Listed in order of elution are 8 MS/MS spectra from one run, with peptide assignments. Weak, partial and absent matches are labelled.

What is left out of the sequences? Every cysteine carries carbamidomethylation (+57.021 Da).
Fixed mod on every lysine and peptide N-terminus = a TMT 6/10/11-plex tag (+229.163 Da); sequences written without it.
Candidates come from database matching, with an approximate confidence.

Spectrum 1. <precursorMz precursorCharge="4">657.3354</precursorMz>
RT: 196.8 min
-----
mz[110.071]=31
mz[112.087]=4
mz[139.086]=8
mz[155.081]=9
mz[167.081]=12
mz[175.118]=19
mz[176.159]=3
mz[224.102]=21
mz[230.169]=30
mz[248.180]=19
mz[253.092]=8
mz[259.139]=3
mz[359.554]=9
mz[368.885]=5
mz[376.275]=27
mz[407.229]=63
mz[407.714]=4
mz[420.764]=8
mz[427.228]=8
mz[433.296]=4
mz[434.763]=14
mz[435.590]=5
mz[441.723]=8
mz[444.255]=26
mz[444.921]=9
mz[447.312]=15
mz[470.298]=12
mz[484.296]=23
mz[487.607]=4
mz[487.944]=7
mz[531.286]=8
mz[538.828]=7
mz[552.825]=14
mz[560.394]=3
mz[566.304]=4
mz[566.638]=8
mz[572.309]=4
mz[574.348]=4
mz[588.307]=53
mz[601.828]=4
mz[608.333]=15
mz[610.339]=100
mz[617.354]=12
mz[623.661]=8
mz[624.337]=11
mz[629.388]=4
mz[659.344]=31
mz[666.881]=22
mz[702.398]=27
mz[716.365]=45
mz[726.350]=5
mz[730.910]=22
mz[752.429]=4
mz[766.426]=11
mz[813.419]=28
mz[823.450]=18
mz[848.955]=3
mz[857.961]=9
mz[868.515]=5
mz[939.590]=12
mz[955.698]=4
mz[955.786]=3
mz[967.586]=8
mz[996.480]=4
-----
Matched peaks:
175.118	y1 +R
444.255	y4 +PAT
531.286	y5 +S
588.307	y6 +G
659.344	y7 +A
716.365	y8 +G
813.419	y9 +P
868.515	b6
434.763	b6^2
967.586	b7 +V
484.296	b7^2
552.825	b8^2 +H
368.885	b8^3
610.339	b9^2 +D
407.229	b9^3
666.881	b10^2 +L
444.921	b10^3
702.398	b11^2 +A
730.910	b12^2 +G
487.607	b12^3
766.426	b13^2 +A
823.450	b14^2 +N
259.139	y2-NH3
427.228	y4-NH3
441.723	y10-H3PO4^2
996.480	y11-H3PO4
601.828	b9-NH3^2
857.961	b15-H3PO4^2
939.590	a7
155.081	int. PG
253.092	int. HD
110.071	imm H
112.087	imm R-NH3
230.169	intact tag
487.944	b12^3+i
Peptide: RPSGLQVHDLAGANS[Phospho]PGAGSPATR isolated at M+1
Est. probability: 0.99

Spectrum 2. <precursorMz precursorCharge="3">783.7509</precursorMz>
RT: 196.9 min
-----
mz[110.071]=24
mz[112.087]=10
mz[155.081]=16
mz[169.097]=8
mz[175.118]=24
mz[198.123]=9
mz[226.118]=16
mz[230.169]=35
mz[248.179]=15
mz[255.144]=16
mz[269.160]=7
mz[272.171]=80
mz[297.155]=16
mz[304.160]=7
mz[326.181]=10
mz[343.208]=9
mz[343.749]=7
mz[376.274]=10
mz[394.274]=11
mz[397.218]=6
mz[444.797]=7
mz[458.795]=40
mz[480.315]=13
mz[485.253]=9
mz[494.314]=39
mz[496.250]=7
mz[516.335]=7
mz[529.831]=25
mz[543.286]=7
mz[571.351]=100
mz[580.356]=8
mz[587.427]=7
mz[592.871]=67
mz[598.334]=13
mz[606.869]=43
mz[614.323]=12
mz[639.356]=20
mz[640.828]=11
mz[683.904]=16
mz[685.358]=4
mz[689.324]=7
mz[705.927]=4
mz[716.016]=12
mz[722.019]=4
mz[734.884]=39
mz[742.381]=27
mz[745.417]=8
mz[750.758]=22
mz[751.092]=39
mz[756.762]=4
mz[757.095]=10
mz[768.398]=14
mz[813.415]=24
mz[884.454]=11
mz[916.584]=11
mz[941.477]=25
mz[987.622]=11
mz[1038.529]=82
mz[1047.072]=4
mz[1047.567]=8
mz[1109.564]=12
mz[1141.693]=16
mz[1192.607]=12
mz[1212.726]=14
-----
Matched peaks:
175.118	y1 +R
272.171	y2 +P
543.286	y5 +AAE
614.323	y6 +A
685.358	y7 +A
742.381	y8 +G
813.415	y9 +A
884.454	y10 +A
941.477	y11 +G
1038.529	y12 +P
1109.564	y13 +A
587.427	b1 +K
343.749	b2^2 +V
394.274	b3^2 +T
916.584	b4 +E
458.795	b4^2
987.622	b5 +A
494.314	b5^2
529.831	b6^2 +A
255.144	y2-NH3
1192.607	y14-H3PO4
1141.693	b7-H3PO4
571.351	b7-H3PO4^2
1212.726	b8-H3PO4
606.869	b8-H3PO4^2
683.904	b10-H3PO4^2
750.758	prec-H3PO4^3
155.081	int. PG
169.097	int. AP
226.118	int. APG
297.155	int. APGA
112.087	imm R-NH3
230.169	intact tag
751.092	prec-H3PO4^3+i
Peptide: KVTEAAT[Phospho]APGAAGAAAAEPR isolated at M+1
Est. probability: 0.98

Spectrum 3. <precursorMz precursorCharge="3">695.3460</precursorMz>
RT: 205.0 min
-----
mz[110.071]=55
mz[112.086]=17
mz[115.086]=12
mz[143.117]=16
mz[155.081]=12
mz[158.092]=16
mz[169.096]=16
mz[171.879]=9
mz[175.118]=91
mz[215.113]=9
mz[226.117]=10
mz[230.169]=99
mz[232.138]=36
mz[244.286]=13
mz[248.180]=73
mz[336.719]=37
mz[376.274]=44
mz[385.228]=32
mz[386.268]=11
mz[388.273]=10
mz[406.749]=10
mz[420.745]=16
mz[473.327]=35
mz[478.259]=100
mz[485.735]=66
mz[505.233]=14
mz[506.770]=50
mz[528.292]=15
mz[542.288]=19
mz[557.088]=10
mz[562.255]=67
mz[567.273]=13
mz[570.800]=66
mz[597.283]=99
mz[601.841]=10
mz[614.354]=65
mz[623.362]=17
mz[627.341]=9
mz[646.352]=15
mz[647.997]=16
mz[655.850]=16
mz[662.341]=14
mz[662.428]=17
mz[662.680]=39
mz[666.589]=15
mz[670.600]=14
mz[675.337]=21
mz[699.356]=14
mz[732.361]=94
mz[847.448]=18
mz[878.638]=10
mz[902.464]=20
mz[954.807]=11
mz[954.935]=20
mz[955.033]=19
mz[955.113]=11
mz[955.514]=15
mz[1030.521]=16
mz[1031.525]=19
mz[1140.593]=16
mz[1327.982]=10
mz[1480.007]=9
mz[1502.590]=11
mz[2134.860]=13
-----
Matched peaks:
175.118	y1 +R
232.138	y2 +G
505.233	y5 +GSE
562.255	y6 +G
675.337	y7 +L
732.361	y8 +G
902.464	y10 +GL
1030.521	y12 +GA
386.268	b1 +R
158.092	y1-NH3
215.113	y2-NH3
385.228	b6-H3PO4^2
420.745	b7-H3PO4^2
955.514	b8-H3PO4
478.259	b8-H3PO4^2
506.770	b9-H3PO4^2
542.288	b10-H3PO4^2
1140.593	b11-H3PO4
570.800	b11-H3PO4^2
627.341	b12-H3PO4^2
655.850	b13-H3PO4^2
662.341	prec-H3PO4^3
112.086	imm R-NH3
230.169	intact tag
662.680	prec-H3PO4^3+i
1031.525	y12+i
Peptide: RVSGAS[Phospho]ADGAGLGLGGSEGR isolated at M+1
Est. probability: 0.90
Other contenders: RVS[Phospho]GASADGAGLGLGGSEGR isolated at M+1 (confidence 0.10)
These differ only in where the modification sits.

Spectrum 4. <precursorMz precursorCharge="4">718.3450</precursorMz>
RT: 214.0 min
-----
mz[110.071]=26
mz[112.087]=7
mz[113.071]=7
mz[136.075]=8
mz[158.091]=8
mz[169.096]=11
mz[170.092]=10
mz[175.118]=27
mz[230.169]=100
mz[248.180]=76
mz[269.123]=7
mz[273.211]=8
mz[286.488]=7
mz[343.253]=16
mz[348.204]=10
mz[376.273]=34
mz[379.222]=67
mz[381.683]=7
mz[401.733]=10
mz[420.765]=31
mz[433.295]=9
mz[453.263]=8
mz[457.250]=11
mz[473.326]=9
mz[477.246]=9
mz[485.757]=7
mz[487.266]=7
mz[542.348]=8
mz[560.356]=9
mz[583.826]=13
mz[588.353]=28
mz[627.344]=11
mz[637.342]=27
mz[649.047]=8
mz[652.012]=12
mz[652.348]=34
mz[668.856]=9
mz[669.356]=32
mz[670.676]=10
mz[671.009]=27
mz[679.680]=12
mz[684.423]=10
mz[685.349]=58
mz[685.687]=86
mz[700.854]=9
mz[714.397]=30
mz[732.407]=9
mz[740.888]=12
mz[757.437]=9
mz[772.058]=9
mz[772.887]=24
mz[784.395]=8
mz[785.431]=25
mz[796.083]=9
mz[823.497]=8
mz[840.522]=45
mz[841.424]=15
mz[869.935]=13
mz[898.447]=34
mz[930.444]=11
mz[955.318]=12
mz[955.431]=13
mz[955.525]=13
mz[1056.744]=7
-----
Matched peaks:
175.118	y1 +R
840.522	y6
420.765	y6^2
583.826	y8^2 +YY
627.344	y9^2 +S
700.854	y10^2 +M[Oxidation]
772.887	y12^2 +GS
930.444	y17^2
343.253	b1 +I
588.353	b4 +SGT
158.091	y1-NH3
823.497	y6-NH3
740.888	y12-CH4SO^2
898.447	y17-CH4SO^2
714.397	b6-H3PO4
785.431	b7-H3PO4
560.356	a4
112.087	imm R-NH3
136.075	imm Y
230.169	intact tag
Peptide: ISGTGS[Phospho]AQGGGGSGSM[Oxidation]SYYPGGKPR
Est. probability: 0.80
Other contenders: ISGTGSAQGGGGS[Phospho]GSM[Oxidation]SYYPGGKPR (confidence 0.05)
These differ only in where the modification sits.

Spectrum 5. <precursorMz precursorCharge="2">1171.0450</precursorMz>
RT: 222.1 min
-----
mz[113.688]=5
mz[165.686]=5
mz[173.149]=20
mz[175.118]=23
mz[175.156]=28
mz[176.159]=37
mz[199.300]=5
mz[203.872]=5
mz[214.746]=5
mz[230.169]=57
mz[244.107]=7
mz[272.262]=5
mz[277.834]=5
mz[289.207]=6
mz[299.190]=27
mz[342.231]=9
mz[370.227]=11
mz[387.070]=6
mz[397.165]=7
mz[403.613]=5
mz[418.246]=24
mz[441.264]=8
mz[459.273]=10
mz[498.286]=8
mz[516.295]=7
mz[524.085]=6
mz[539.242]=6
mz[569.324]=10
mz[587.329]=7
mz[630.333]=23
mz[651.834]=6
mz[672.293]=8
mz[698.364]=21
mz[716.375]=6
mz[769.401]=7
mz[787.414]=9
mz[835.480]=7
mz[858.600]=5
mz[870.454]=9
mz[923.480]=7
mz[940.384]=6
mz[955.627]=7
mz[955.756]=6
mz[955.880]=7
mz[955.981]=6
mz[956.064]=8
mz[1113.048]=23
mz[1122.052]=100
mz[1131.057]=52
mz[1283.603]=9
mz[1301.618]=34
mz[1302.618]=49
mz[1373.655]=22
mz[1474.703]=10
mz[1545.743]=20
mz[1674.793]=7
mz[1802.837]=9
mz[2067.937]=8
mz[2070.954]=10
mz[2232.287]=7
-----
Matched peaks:
175.118	y1 +R
630.333	y5
1301.618	y12
397.165	b1 +S[Phospho]
539.242	b3 +AA
1283.603	y12-H2O
370.227	b2-H3PO4
441.264	b3-H3PO4
498.286	b4-H3PO4
569.324	b5-H3PO4
698.364	b6-H3PO4
769.401	b7-H3PO4
870.454	b8-H3PO4
230.169	intact tag
1302.618	y12+i
Peptide: S[Phospho]AAGAEATAPSSSGQQPWATR isolated at M+1
Est. probability: 0.95

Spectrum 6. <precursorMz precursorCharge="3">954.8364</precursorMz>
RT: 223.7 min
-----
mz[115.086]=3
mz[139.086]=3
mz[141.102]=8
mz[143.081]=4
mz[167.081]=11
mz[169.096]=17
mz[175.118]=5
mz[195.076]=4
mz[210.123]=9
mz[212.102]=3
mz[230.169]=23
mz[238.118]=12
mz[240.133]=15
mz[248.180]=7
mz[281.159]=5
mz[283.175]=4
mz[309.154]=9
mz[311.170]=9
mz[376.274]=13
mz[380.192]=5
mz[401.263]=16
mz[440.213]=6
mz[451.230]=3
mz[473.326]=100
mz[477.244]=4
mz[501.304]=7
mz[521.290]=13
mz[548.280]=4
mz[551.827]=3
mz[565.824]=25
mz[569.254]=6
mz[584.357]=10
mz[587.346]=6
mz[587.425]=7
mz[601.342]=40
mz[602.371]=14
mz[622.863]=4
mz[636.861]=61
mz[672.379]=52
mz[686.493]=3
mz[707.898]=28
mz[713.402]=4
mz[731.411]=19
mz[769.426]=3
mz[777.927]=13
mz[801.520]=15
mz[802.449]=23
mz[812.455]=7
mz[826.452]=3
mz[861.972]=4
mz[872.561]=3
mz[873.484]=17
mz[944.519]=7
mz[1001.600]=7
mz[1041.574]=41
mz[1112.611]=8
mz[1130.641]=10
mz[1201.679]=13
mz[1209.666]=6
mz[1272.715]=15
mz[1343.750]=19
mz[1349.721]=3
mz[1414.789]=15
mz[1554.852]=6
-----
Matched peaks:
376.274	y1 +K
473.326	y2 +P
602.371	y3 +E
731.411	y4 +E
802.449	y5 +A
873.484	y6 +A
944.519	y7 +A
1041.574	y8 +P
521.290	y8^2
1112.611	y9 +A
1209.666	y10 +P
587.425	b1 +K
686.493	b2 +V
801.520	b3 +D
401.263	b3^2
872.561	b4 +A
1001.600	b5 +E
501.304	b5^2
1130.641	b6 +E
565.824	b6^2
1201.679	b7 +A
601.342	b7^2
1272.715	b8 +A
636.861	b8^2
1343.750	b9 +A
672.379	b9^2
1414.789	b10 +A
707.898	b10^2
584.357	y3-H2O
713.402	y4-H2O
1349.721	y12-H3PO4
1554.852	b12-H3PO4
777.927	b12-H3PO4^2
826.452	b13-H3PO4^2
861.972	b14-H3PO4^2
115.086	int. AA-CO
141.102	int. PA-CO
143.081	int. AA
169.096	int. PA
240.133	int. APA
311.170	int. APAA
440.213	int. PAAAE
569.254	int. PAAAEE
230.169	intact tag
Peptide: KVDAEEAAAAAS[Phospho]PAPAAAEEPK isolated at M+1
Est. probability: 0.99

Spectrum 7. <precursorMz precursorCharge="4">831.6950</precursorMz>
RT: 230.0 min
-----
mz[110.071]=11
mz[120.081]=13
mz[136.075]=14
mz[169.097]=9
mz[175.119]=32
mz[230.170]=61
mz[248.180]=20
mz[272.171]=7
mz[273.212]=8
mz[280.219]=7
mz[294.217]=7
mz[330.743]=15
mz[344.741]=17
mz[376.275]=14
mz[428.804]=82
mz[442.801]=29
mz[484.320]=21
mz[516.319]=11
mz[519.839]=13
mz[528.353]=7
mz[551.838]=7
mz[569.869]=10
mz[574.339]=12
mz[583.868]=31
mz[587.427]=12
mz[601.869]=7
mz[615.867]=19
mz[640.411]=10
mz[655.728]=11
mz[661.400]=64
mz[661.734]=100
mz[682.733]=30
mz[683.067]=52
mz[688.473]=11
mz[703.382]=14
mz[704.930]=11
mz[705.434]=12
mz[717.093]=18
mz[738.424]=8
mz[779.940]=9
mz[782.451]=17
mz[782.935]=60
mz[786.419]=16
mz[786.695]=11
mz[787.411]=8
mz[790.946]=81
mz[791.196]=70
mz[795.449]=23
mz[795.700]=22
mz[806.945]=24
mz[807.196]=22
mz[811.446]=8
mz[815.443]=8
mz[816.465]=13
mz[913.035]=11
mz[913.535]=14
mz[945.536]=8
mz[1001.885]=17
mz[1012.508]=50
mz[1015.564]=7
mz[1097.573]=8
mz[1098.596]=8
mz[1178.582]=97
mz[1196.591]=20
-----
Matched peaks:
175.119	y1 +R
786.419	y6
1012.508	y8 +PE
587.427	b1 +K
294.217	b1^2
688.473	b2 +T
344.741	b2^2
442.801	b4^2 +PV
516.319	b5^2 +M[Oxidation]
551.838	b6^2 +A
615.867	b7^2 +Q
682.733	b12^3
1178.582	y10-H3PO4
574.339	int. TKD
703.382	int. ETKD
120.081	imm F
136.075	imm Y
230.170	intact tag
683.067	b12^3+i
Peptide: KTPVM[Oxidation]AQLETKDPS[Phospho]PESFIYTR isolated at M+2
Est. probability: 0.50
Other contenders: KTPVM[Oxidation]AQLET[Phospho]KDPSPESFIYTR isolated at M+2 (confidence 0.30)
These differ only in where the modification sits.

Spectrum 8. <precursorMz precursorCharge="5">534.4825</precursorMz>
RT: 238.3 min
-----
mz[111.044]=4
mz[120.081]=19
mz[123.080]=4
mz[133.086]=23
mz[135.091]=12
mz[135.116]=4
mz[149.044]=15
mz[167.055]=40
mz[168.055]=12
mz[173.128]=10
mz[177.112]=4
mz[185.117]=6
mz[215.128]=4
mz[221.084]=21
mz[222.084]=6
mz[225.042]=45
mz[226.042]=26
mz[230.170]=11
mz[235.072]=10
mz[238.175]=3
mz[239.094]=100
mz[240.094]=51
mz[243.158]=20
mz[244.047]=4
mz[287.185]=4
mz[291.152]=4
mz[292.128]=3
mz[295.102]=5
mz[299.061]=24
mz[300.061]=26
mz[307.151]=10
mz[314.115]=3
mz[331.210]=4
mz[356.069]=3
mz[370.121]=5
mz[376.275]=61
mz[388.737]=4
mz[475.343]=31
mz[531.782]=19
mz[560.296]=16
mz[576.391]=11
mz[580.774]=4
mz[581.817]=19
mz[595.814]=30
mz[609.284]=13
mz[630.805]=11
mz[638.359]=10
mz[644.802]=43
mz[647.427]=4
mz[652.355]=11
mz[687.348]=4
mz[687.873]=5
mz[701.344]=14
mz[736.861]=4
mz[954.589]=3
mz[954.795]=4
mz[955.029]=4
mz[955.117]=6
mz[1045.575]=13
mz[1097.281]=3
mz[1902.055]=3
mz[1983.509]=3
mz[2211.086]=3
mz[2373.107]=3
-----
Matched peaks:
376.275	y1 +K
475.343	y2 +V
238.175	y2^2
576.391	y3 +T
647.427	y4 +A
580.774	b9^2
609.284	b10^2 +G
644.802	b11^2 +A
701.344	b12^2 +L
736.861	b13^2 +A
388.737	b5-H3PO4^2
531.782	b9-H3PO4^2
560.296	b10-H3PO4^2
595.814	b11-H3PO4^2
652.355	b12-H3PO4^2
687.873	b13-H3PO4^2
292.128	int. SGF
120.081	imm F
230.170	intact tag
Peptide: AHRIS[Phospho]GGGDGALAASGFADATVK isolated at M+1
Est. probability: 0.90

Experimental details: Sample from Chlamydomonas reinhardtii. Sample conditions: method: TMT 6-plex, Q Exactive Plus. The peptides result from digestion with trypsin. Fragmentation used: HCD.